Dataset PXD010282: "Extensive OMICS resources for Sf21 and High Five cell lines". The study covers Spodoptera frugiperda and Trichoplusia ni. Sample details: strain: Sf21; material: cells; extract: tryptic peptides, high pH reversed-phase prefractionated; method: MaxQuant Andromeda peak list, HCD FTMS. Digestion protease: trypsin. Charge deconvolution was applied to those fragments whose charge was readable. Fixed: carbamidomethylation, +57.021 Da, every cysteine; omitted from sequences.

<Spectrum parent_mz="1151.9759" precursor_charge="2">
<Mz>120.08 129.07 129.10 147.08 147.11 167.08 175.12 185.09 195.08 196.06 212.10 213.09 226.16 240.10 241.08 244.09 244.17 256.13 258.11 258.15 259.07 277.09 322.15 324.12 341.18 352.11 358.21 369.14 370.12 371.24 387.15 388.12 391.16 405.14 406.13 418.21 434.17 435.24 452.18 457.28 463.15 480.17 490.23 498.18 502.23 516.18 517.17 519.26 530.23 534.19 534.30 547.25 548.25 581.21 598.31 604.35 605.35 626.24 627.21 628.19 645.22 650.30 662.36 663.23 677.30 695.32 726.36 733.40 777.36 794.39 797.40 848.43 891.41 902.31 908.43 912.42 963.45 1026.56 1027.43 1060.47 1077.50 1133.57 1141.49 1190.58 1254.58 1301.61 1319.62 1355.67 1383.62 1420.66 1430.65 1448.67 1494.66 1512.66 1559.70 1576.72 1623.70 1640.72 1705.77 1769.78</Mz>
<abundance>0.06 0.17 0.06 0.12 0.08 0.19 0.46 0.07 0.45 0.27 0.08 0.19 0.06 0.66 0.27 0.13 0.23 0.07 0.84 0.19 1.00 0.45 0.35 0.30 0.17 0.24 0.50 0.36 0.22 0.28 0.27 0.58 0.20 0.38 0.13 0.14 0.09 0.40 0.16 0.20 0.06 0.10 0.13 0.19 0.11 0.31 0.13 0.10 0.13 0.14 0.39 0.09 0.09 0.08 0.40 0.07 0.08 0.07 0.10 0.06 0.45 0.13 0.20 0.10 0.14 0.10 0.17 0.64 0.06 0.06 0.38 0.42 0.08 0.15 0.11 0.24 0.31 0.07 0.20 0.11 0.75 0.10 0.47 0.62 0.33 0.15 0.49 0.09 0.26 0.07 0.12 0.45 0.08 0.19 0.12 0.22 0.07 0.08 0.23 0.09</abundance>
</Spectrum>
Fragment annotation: 175.12 = y1+; 322.15 = y2+; 435.24 = y3+; 598.31 = y4+; 726.36 = y5+; 797.40 = y6+; 912.42 = y7+; 1141.49 = y9+; 1254.58 = y10+; 1383.62 = y11+; 1512.66 = y12+; 1640.72 = y13+; 1769.78 = y14+; 277.09 = b2+; 406.13 = b3+; 534.19 = b4+; 663.23 = b5+; 371.24 = y3-CH4SO+; 418.21 = y3-NH3+; 534.30 = y4-CH4SO+; 662.36 = y5-CH4SO+; 733.40 = y6-CH4SO+; 848.43 = y7-CH4SO+; 963.45 = y8-CH4SO+; 1077.50 = y9-CH4SO+; 1190.58 = y10-CH4SO+; 1319.62 = y11-CH4SO+; 1448.67 = y12-CH4SO+; 1494.66 = y12-H2O+; 1576.72 = y13-CH4SO+; 1623.70 = y13-NH3+; 1705.77 = y14-CH4SO+; 213.09 = b2-CH4SO+; 259.07 = b2-H2O+; 388.12 = b3-H2O+; 516.18 = b4-H2O+; 645.22 = b5-H2O+; 902.31 = b7-H2O+; 369.14 = int. EQE-H2O; 387.15 = int. EQE; 405.14 = int. M(ox)EQ
Sequence: EM(ox)EQEQEELNDDAQYLM(ox)R
Estimated confidence: high
Alternative assignments: -
Modified residues: oxidation on M2 and oxidation on M17 | Molecular formula: C92H143N25O40S2 | Monoisotopic mass: 2301.9366 Da | Mass error: +0.3 ppm | Backbone bonds with an ion: 15 of 17 | Residues the ladder does not order: E1-M2, N10-D11